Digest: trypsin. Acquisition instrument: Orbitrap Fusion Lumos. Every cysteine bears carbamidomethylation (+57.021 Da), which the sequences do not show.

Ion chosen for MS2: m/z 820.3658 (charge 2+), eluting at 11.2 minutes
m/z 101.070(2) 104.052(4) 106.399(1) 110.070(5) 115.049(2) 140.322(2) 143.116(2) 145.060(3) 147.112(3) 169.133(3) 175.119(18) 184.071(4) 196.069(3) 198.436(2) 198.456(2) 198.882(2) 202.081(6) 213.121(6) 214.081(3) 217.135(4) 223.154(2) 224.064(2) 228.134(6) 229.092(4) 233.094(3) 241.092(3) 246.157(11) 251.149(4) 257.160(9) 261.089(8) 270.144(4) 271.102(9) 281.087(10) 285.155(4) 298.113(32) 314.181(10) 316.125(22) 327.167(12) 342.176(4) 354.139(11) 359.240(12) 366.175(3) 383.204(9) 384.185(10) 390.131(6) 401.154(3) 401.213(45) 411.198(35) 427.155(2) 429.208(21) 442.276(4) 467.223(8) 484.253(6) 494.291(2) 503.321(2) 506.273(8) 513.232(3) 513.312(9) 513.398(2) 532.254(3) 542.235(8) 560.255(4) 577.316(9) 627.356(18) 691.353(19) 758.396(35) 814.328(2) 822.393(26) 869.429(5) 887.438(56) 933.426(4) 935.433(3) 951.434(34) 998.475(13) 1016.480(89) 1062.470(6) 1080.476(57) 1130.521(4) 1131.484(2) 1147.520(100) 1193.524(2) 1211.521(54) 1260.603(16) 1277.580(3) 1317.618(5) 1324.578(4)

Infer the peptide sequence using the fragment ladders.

Precursor neutral mass is 1638.717 Da (m/z 820.3658, charge state 2+).

y series, reading in from the C-terminus, initial value water plus a proton (19.018):
y1 175.119: +156.101 = R
y2 246.157: +71.038 = A
y3 359.240: +113.083 = L/I
y4 506.273: +147.033 = M(+15.99)
y5 577.316: +71.043 = A
y6 691.353: +114.037 = N
y7 822.393: +131.040 = M
y8 951.434: +129.041 = E
y9 1080.476: +129.042 = E
y10 1211.521: +131.045 = M
Interval from the last y ion to the full peptide (MH+): 428.20 = an unread stretch

Beginning at a proton (1.007), read the b ions from the N-terminus:
b2 145.060: +144.053 = possibly G + S
b3 202.081: +57.021 = G
b(n) 316.125: +114.044 = perhaps N, or G + G
b(n) 429.208: +113.083 = L/I
b(n) 560.255: +131.047 = M

These singly charged ions give only part of the sequence: <gap 144.053>G<gap 114.044>LMEEMNAM[Oxidation]LAR. I and L are not distinguished.

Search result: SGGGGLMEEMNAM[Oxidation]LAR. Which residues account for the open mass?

144.053: SG, 144.053 by calculation
114.044: GG, 114.043 by calculation
Total: 1638.716 Da calculated, 1638.717 Da from the precursor.

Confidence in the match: 0.99
Ion assignments: 175.119 [y1+], 246.157 [y2+], 359.240 [y3+], 506.273 [y4+], 577.316 [y5+], 691.353 [y6+], 822.393 [y7+], 951.434 [y8+], 1080.476 [y9+], 1211.521 [y10+], 145.060 [b2+], 202.081 [b3+], 316.125 [b5+], 429.208 [b6+], 560.255 [b7+], 442.276 [y4-CH4SO+], 513.312 [y5-CH4SO+], 627.356 [y6-CH4SO+], 758.396 [y7-CH4SO+], 887.438 [y8-CH4SO+], 933.426 [y8-H2O+], 467.223 [y8-H2O++], 1016.480 [y9-CH4SO+], 1062.470 [y9-H2O+], 1147.520 [y10-CH4SO+], 1193.524 [y10-H2O+], 1260.603 [y11-CH4SO+], 1317.618 [y12-CH4SO+], 184.071 [b3-H2O+], 241.092 [b4-H2O+], 298.113 [b5-H2O+], 411.198 [b6-H2O+], 542.235 [b7-H2O+], 401.213 [a6+], 532.254 [a7+], 115.049 [int GG], 228.134 [int GGL], 229.092 [int GGGG], 233.094 [int ME-CO], 261.089 [int ME], 285.155 [int GGGL], 390.131 [int MEE], 104.052 [M immonium]